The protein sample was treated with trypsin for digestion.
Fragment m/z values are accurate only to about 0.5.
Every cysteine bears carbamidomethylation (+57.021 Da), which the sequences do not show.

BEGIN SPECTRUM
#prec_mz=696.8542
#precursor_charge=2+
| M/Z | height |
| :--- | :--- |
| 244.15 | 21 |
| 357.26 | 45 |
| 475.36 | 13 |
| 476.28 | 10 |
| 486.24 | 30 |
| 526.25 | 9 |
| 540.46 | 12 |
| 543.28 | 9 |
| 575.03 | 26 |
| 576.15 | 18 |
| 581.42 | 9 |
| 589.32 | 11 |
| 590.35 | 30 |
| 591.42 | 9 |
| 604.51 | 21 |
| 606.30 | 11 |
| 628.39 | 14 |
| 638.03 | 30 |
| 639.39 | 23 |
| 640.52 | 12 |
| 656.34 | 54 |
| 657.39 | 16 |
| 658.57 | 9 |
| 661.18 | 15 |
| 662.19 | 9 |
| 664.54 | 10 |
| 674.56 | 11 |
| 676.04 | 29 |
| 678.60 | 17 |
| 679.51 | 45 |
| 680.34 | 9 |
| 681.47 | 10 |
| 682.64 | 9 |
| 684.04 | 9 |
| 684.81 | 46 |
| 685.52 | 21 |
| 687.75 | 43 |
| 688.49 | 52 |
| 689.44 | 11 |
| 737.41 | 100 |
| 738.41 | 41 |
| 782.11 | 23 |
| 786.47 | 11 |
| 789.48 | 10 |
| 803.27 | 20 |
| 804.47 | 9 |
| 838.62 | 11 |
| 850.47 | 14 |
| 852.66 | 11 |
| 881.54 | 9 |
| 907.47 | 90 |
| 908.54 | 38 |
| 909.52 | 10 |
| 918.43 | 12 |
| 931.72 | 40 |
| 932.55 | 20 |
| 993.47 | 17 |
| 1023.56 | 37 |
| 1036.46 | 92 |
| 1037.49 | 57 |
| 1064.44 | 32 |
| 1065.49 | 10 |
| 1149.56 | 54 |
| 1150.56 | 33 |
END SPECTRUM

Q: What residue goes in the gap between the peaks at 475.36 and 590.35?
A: The match is aspartate (D): gap 114.99, residue mass 115.03.

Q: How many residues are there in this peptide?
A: Residues: 12.

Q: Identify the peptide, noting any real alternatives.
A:
- NEIEGIFDTLNK, 99%

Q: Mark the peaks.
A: {"y(4)": 475.36, "y(5)": 590.35, "y(6)": 737.41, "y(7)": 850.47, "y(8)": 907.47, "y(9)": 1036.46, "y(10)": 1149.56, "b(2)": 244.15, "b(3)": 357.26, "b(4)": 486.24, "b(5)": 543.28, "b(6)": 656.34, "b(7)": 803.27, "b(8)": 918.43, "b(5)-17": 526.25, "b(7)-17": 786.47, "a(6)": 628.39, "precursor-18^2+": 687.75, "y(5) M+1": 591.42, "b(6) M+1": 657.39, "y(6) M+1": 738.41, "b(7) M+1": 804.47, "y(8) M+1": 908.54, "y(9) M+1": 1037.49, "y(10) M+1": 1150.56}

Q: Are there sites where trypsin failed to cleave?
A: The peptide contains none.

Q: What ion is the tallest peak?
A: m/z 737.41 corresponds to y(6), i.e. the last 6 residues (FDTLNK), charge 1+.

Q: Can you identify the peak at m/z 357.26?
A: The ion b(3) gives the peak at m/z 357.26; it corresponds to the first 3 residues (NEI), charge 1+.